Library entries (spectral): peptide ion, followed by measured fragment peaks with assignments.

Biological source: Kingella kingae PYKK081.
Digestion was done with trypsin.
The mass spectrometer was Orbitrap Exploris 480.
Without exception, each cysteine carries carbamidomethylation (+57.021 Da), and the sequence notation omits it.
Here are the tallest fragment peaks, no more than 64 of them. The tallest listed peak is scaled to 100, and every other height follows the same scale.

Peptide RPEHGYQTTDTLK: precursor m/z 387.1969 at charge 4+
123.608 ... 29
130.086 ... 71 y1-NH3+
136.077 ... 82 imm Y
147.114 ... 77 y1+
167.082 ... 28
175.987 ... 25
228.315 ... 86
228.345 ... 63
257.247 ... 46
289.147 ... 62 b5++
356.682 ... 91
361.246 ... 38 y3+
365.385 ... 34
379.194 ... 95
434.703 ... 42
476.274 ... 52 y4+
499.479 ... 32
577.290 ... 100 b5+
612.979 ... 32
681.220 ... 29
740.352 ... 95 b6+
1052.330 ... 33
How sure: 99%

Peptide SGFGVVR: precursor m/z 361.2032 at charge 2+
120.081 ... 100 imm F
129.102 ... 2 int(GV-CO)
142.098 ... 1
145.061 ... 13 b2+
157.097 ... 1 int(GV)
158.093 ... 2 y1-NH3+
175.119 ... 15 y1+
177.102 ... 11 int(GF-CO)
205.098 ... 6 int(GF)
228.319 ... 4
256.167 ... 1 int(GVV)
257.161 ... 8 y2-NH3+
274.120 ... 2 b3-H2O+
274.188 ... 10 y2+
292.129 ... 1 b3+
304.166 ... 2 int(FGV)
308.683 ... 1
373.256 ... 10 y3+
395.242 ... 1
413.251 ... 3 y4-NH3+
430.278 ... 93 y4+
560.320 ... 1 y5-NH3+
577.347 ... 36 y5+
634.367 ... 20 y6+
703.384 ... 1
How sure: 99%

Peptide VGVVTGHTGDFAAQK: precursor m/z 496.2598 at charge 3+
120.081 ... 8 imm F
129.102 ... 41 a2+
130.087 ... 8 y1-NH3+
136.076 ... 10
142.123 ... 20
147.113 ... 14 y1+
152.107 ... 6
157.097 ... 17 b2+
169.134 ... 6
171.149 ... 5
173.129 ... 39
175.120 ... 5
187.144 ... 100
197.129 ... 56
201.123 ... 26
203.151 ... 10
215.139 ... 61
226.120 ... 8
228.337 ... 35
229.094 ... 7
243.146 ... 14
249.123 ... 6
256.163 ... 12 b3+
258.147 ... 7 y2-NH3+
262.118 ... 7
296.198 ... 23
317.194 ... 13
323.137 ... 7
340.164 ... 14
357.190 ... 9
397.185 ... 6 int(TGHT)
397.247 ... 5
414.209 ... 9
422.717 ... 5
431.233 ... 34
470.204 ... 13
488.238 ... 5
558.271 ... 6
561.279 ... 13
571.256 ... 6
576.277 ... 6
578.305 ... 37
588.277 ... 9
605.298 ... 6
616.305 ... 8 y12++
644.318 ... 6
645.299 ... 6
662.325 ... 24 y6-NH3+
679.353 ... 86 y6+
687.341 ... 7
694.857 ... 7
701.400 ... 10
744.361 ... 6
761.392 ... 21
778.421 ... 77
837.408 ... 17 y8+
861.457 ... 7
862.446 ... 13
879.469 ... 62
910.424 ... 16
1031.494 ... 5 y10+
1042.499 ... 6
1132.549 ... 22 y11+
1132.563 ... 9
How sure: 99%

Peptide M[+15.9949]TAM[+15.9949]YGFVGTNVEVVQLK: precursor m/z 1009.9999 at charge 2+
129.103 ... 13 y1-H2O+
136.076 ... 17 imm Y
138.054 ... 4
147.113 ... 10 y1+
159.092 ... 15
187.108 ... 8
219.079 ... 7 int(AM[+15.9949])
221.096 ... 7 a2+
228.135 ... 5 int(VQ)
228.307 ... 16
228.339 ... 51
231.079 ... 6 b2-H2O+
238.119 ... 5
249.091 ... 35 b2+
260.197 ... 9 y2+
276.102 ... 6
302.119 ... 7 b3-H2O+
311.104 ... 6 int(M[+15.9949]Y)
320.127 ... 25 b3+
325.981 ... 4
330.113 ... 7
370.249 ... 6
371.230 ... 7 y3-NH3+
387.166 ... 4
388.257 ... 17 y3+
402.162 ... 4
403.165 ... 8 b4-CH4SO+
445.274 ... 4
467.162 ... 22 b4+
487.324 ... 22 y4+
499.219 ... 4
501.225 ... 4
502.238 ... 4
543.284 ... 7
566.230 ... 4 b5-CH4SO+
586.392 ... 15 y5+
600.303 ... 7
602.232 ... 6
605.248 ... 4
682.344 ... 6
699.361 ... 6
715.438 ... 11 y6+
770.319 ... 6 b7-CH4SO+
806.345 ... 6
814.503 ... 5 y7+
816.316 ... 5
878.922 ... 4
928.547 ... 6 y8+
933.381 ... 4 b8+
978.020 ... 6
1029.587 ... 8 y9+
1069.574 ... 5
1085.549 ... 30
1086.605 ... 100 y10+
1135.565 ... 6
1185.686 ... 38 y11+
1271.642 ... 6
1332.765 ... 20 y12+
1389.781 ... 30 y13+
1390.764 ... 19
1552.841 ... 23 y14+
1553.872 ... 16
1635.887 ... 6
1699.880 ... 8 y15+
How sure: 99%

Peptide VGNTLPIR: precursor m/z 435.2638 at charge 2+
126.863 ... 10
129.103 ... 19 a2+
144.081 ... 40
159.113 ... 12
172.675 ... 9
175.119 ... 20 y1+
187.108 ... 11
197.130 ... 11
210.951 ... 18
228.321 ... 42
332.969 ... 9
345.216 ... 11
368.230 ... 18 y3-NH3+
385.254 ... 50 y3+
498.342 ... 21 y4+
599.389 ... 24 y5+
628.440 ... 8
713.432 ... 20 y6+
752.446 ... 10 y7-H2O+
753.433 ... 12 y7-NH3+
770.451 ... 100 y7+
How sure: 99%